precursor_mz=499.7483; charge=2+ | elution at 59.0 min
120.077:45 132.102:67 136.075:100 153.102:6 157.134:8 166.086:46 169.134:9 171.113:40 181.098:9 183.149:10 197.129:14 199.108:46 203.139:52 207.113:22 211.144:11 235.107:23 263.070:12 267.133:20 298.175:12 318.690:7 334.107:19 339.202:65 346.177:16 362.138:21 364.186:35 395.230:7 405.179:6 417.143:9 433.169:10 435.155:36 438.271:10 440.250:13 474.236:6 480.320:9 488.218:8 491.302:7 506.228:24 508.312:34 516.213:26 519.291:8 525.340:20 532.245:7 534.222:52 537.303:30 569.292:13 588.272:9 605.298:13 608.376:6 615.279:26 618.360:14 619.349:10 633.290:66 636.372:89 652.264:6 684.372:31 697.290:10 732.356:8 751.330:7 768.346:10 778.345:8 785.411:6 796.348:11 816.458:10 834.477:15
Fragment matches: 132.102 (y1) | 203.139 (y2) | 435.155 (b4) | 534.222 (b5) | 633.290 (b6) | 796.348 (b7) | 417.143 (b4-H2O) | 516.213 (b5-H2O) | 569.292 (b6-CH4SO) | 615.279 (b6-H2O) | 732.356 (b7-CH4SO) | 778.345 (b7-H2O) | 506.228 (a5) | 605.298 (a6) | 334.107 (int. AM[Oxidation]D) | 362.138 (int. M[Oxidation]DV) | 136.075 (imm(Y))
Proposed peptides:
#1 TAM[Oxidation]DVVYAL (99%)
Mods: oxidation on M3; Formula: C44H71N9O15S; Calculated monoisotopic mass: 997.4790 Da; Error: +3.0 ppm; Share of listed intensity explained: 39%; Backbone bonds with an ion: 5 of 8; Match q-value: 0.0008; Protein's organism: Homo sapiens

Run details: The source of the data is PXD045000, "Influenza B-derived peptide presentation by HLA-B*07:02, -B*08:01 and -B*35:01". The sample originates from Homo sapiens. Recorded for this sample: strain: C1R.B*35:01; material: B-lymphoblastoid cells; genotype: transfected with HLA-B*35:01; treatment: uninfected; extract: HLA class I peptides immunopurified with W6/32 antibody; fraction: pool 9. The peptides were measured without protease digestion. Acquisition was done on Q Exactive.